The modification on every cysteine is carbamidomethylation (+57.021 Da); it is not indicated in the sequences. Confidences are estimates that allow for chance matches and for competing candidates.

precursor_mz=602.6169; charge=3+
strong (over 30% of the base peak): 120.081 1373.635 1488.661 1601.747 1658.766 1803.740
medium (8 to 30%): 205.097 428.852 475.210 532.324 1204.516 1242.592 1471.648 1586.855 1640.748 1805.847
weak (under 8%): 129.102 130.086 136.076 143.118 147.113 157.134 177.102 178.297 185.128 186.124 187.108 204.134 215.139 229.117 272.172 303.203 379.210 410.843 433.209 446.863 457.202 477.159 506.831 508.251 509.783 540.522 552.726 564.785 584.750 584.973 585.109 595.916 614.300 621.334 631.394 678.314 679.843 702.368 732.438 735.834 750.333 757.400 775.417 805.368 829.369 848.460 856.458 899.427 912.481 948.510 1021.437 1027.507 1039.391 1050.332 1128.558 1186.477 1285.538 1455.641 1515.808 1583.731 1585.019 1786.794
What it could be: {"FGIDMNTDHTLEEVGK": "99%"}
Modifications: none
Formula: C77H120N20O28S
Mass error: -0.7 ppm
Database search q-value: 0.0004
Order not shown by the fragments: T10-E13
Fragment matches: 147.11 [y1], 204.13 [y2], 303.20 [y3], 775.42 [y7], 912.48 [y8], 1027.51 [y9], 1128.56 [y10], 564.79 [y10++], 1242.59 [y11], 1373.64 [y12], 1488.66 [y13], 1601.75 [y14], 1658.77 [y15], 205.10 [b2], 433.21 [b4], 129.10 [y1-H2O], 130.09 [y1-NH3], 186.12 [y2-H2O], 187.11 [y2-NH3], 757.40 [y7-H2O], 379.21 [y7-H2O++], 678.31 [y12-H2O++], 1471.65 [y13-NH3], 735.83 [y13-H2O++], 1583.73 [y14-H2O], 1640.75 [y15-H2O], 177.10 [a2], 1805.85 [precursor], 215.14 [internal TL], 229.12 [internal ID], 120.08 [imm(F)]

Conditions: Digestion was done with trypsin. Source instrument: Orbitrap Fusion Lumos. The software merged each recognised isotope cluster into one peak at charge 1.